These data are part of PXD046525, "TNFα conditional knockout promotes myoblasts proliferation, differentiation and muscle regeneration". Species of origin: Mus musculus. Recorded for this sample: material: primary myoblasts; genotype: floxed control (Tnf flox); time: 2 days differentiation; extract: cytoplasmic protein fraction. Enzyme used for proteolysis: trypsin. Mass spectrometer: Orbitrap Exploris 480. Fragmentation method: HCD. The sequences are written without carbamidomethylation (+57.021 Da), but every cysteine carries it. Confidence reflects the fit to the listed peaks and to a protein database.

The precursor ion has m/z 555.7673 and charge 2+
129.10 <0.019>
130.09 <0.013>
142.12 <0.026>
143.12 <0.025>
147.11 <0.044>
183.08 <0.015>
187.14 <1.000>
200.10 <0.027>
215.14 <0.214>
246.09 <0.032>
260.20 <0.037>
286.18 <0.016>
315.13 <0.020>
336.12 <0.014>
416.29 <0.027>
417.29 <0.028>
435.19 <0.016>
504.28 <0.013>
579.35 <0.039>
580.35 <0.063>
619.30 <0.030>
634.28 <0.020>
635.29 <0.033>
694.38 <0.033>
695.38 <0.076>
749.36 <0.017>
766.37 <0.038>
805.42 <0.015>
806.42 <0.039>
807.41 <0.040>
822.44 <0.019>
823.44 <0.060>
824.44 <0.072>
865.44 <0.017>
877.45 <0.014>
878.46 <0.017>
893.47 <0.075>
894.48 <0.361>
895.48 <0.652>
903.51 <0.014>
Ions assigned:
b2	246.09
y4	504.28
y5	619.30
y6	766.37
y7	865.44
Likeliest peptide: MNVFN(deam)TEVR, probability 60%